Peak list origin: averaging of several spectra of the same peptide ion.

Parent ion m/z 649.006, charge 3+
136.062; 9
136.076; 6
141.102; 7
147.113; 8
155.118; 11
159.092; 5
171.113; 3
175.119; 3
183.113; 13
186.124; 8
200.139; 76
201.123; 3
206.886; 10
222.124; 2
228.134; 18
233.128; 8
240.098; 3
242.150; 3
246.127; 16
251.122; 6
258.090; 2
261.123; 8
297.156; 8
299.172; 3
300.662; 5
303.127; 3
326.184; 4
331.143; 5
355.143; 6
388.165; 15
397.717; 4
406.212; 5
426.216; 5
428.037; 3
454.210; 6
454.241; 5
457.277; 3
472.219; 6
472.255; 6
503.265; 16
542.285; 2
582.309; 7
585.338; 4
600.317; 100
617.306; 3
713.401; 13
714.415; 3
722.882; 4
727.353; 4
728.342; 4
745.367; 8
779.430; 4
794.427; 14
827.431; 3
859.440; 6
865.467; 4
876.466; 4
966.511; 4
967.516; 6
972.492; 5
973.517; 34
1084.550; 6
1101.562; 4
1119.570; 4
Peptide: NIC[Carbamidomethyl]LGTGKQPYLPPC[Carbamidomethyl]VK
P(correct): 99%
Mods: carbamidomethylation on C3 and carbamidomethylation on C15
Calculated monoisotopic mass: 1943.9961 Da
Explained intensity: 65%
Bonds covered: 10 of 16
Order not shown by the fragments: N1-I2, G5-Q9, C15-V16
Marked peaks: 136.08 is imm Y; 147.11 is y1; 171.11 is LG internal; 186.12 is GK internal; 200.14 is a2; 228.13 is b2; 233.13 is PY-CO internal; 258.09 is PC[Carbamidomethyl] internal; 261.12 is PY internal; 300.66 is y5++; 331.14 is C[Carbamidomethyl]LG internal; 355.14 is PPC[Carbamidomethyl] internal; 388.17 is b3; 406.21 is y3; 454.21 is PPC[Carbamidomethyl]V internal; 503.27 is y4; 600.32 is y5; 713.40 is y6; 714.42 is y6 isotope; 722.88 is y13++; 728.34 is PYLPPC[Carbamidomethyl] internal; 779.43 is y14++; 859.44 is y15++; 876.47 is y7; 972.49 is b9; 973.52 is y8; 1084.55 is y9-NH3

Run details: Organism(s): Escherichia coli. Fragmentation = HCD.